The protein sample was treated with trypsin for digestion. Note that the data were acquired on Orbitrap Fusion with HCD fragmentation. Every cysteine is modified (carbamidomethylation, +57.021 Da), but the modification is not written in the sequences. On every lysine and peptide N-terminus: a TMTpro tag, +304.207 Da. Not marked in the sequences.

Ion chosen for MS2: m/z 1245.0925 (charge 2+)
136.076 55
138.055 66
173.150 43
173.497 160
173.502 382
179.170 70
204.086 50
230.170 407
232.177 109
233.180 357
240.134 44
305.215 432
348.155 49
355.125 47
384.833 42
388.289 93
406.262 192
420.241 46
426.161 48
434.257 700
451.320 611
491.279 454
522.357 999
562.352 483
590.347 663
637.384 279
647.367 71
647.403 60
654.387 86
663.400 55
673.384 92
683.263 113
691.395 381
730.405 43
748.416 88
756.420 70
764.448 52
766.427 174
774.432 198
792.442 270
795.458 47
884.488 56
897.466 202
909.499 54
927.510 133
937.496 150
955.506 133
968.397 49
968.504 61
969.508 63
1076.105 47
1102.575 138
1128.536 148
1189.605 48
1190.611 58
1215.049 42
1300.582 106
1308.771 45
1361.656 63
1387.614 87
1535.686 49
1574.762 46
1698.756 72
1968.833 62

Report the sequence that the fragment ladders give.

Taking the precursor at m/z 1245.0925 with its charge of 2+, we get a neutral mass of 2488.170 Da.

The y series goes from the C-terminus, and its starting value is water plus a proton (19.018):
y1 451.320: +432.302 = K(+304.21)
y2 522.357: +71.037 = A
y3 637.384: +115.027 = D
y4 766.427: +129.043 = E
y5 897.466: +131.039 = M
y6 968.504: +71.038 = A
y7 1128.536: +160.032 = C(+57.02)
y9 1300.582: +172.046 = perhaps D + G (order unknown)
y10 1387.614: +87.032 = S
Difference between MH+ and the last y ion: 1101.56 = residues not identified by this step

b series, N-terminal residue first, counted from a proton (1.007):
b1 434.257: +433.250 = E with the terminal +304.21
b2 491.279: +57.022 = G
b3 590.347: +99.068 = V
b4 691.395: +101.048 = T
b5 792.442: +101.047 = T
b6 955.506: +163.064 = Y
b7 1102.575: +147.069 = F
b8 1189.605: +87.030 = S
b10 1361.656: +172.051 = perhaps D + G (order unknown)

Partial sequence: EGVTTYFS<gap 172.051>CAMEDAK.

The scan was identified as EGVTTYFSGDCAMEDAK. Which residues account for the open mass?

Gap 172.051 -> GD (172.048)
Its calculated mass is 2488.175 Da, and the precursor gives 2488.170.

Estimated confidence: confident, 99%
Assignments: {"136.076": "Y immonium", "305.215": "intact tag", "406.262": "a1", "434.257": "b1", "451.320": "y1", "491.279": "b2", "522.357": "y2", "562.352": "a3", "590.347": "b3", "637.384": "y3", "663.400": "a4", "673.384": "b4-H2O", "691.395": "b4", "748.416": "y4-H2O", "764.448": "a5", "766.427": "y4", "774.432": "b5-H2O", "792.442": "b5", "897.466": "y5", "927.510": "a6", "937.496": "b6-H2O", "955.506": "b6", "968.504": "y6", "969.508": "y6 13C", "1102.575": "b7", "1128.536": "y7", "1189.605": "b8", "1190.611": "b8 13C", "1300.582": "y9", "1361.656": "b10", "1387.614": "y10"}